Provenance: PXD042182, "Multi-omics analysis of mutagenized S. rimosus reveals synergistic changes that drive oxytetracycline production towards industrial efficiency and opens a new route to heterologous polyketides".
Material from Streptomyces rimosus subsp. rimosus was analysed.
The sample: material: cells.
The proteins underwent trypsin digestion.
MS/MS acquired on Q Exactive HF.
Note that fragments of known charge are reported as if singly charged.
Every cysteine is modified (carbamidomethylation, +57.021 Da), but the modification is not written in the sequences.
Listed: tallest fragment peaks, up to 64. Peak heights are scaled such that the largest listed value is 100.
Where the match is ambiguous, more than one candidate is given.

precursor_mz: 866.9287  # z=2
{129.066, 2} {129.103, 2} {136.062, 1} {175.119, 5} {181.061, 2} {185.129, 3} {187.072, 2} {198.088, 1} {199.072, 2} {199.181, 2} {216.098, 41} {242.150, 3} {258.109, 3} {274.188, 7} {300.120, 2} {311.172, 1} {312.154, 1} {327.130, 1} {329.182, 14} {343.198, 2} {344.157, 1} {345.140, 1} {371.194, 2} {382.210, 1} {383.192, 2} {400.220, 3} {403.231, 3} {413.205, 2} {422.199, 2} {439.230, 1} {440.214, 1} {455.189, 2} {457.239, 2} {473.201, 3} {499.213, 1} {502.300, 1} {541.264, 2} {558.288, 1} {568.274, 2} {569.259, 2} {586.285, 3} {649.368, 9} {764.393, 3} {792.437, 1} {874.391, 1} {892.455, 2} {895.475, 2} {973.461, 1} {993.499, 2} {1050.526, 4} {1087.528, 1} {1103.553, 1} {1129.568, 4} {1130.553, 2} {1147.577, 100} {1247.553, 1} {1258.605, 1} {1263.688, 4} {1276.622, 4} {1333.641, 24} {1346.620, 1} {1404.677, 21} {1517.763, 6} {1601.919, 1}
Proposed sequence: SQIAGEPGTQDFVEVR
Confidence: 99%
Monoisotopic mass: 1731.8428 Da
Error: +0.0 ppm
Explained intensity: 89%
Bonds covered: 14 of 15
Species: Streptomyces rimosus
Ions assigned: y1+ at 175.119, y2+ at 274.188, y3+ at 403.231, y4+ at 502.300, y5+ at 649.368, y6+ at 764.393, y7+ at 892.455, y8+ at 993.499, y9+ at 1050.526, y10+ at 1147.577, y11+ at 1276.622, y12+ at 1333.641, y13+ at 1404.677, y14+ at 1517.763, b2+ at 216.098, b3+ at 329.182, b4+ at 400.220, b5+ at 457.239, b6+ at 586.285, y10-H2O+ at 1129.568, y10-NH3+ at 1130.553, y11-H2O+ at 1258.605, b2-H2O+ at 198.088, b2-NH3+ at 199.072, b3-H2O+ at 311.172, b3-NH3+ at 312.154, b4-H2O+ at 382.210, b4-NH3+ at 383.192, b5-H2O+ at 439.230, b5-NH3+ at 440.214, b6-H2O+ at 568.274, b6-NH3+ at 569.259, a6+ at 558.288, int(AG) at 129.066, int(IA) at 185.129, int(GE) at 187.072, int(QI) at 242.150, int(AGE) at 258.109, int(TQD-H2O) at 327.130, int(TQD) at 345.140, int(IAGE) at 371.194, int(PGTQD) at 499.213